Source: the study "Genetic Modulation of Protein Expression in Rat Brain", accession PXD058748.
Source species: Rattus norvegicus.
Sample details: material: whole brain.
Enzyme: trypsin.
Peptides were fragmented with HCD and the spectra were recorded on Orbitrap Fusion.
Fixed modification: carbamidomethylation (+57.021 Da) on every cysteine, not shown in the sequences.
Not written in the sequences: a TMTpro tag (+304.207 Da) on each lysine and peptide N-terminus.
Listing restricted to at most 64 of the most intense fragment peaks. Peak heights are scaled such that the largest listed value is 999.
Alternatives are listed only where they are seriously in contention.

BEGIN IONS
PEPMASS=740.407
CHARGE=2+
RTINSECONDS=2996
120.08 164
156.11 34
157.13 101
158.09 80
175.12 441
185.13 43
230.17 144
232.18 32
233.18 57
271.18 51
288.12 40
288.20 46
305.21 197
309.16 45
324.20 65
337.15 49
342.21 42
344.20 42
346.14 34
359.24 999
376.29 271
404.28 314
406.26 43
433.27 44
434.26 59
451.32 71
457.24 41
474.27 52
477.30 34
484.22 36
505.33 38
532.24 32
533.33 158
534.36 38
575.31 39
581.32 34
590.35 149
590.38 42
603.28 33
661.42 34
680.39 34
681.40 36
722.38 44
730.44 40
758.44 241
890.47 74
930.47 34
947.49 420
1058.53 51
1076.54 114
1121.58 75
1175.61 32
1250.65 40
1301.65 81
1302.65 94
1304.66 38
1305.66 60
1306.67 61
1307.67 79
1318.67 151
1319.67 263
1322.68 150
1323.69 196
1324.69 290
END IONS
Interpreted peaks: y(1) at 175.12; y(2) at 288.20; y(3) at 359.24; y(4) at 474.27; y(5) at 575.31; y(6) at 722.38; y(8) at 890.47; y(9) at 947.49; y(10) at 1076.54; b(1) at 404.28; b(2) at 533.33; b(3) at 590.35; b(5) at 758.44; b(8) at 1121.58; y(1)-NH3 at 158.09; y(2)-NH3 at 271.18; y(3)-NH3 at 342.21; y(4)-NH3 at 457.24; y(9)-NH3 at 930.47; y(10)-H2O at 1058.53; a(1) at 376.29; a(2) at 505.33; a(5) at 730.44; internal AI-CO at 157.13; internal AI at 185.13; internal TDA at 288.12; internal PAFTD at 532.24; internal PAFTDA at 603.28; imm F at 120.08; whole tag at 305.21
Assignment: VEGPAFTDAIR 0.99
Share of listed intensity explained: 64% | Protein match: Protein Niban 2 (Niban2, B4F7E8) | Protein positions: 204-214 | Observed mass: 1478.799 Da | Residues whose order the peaks leave open: P4-A5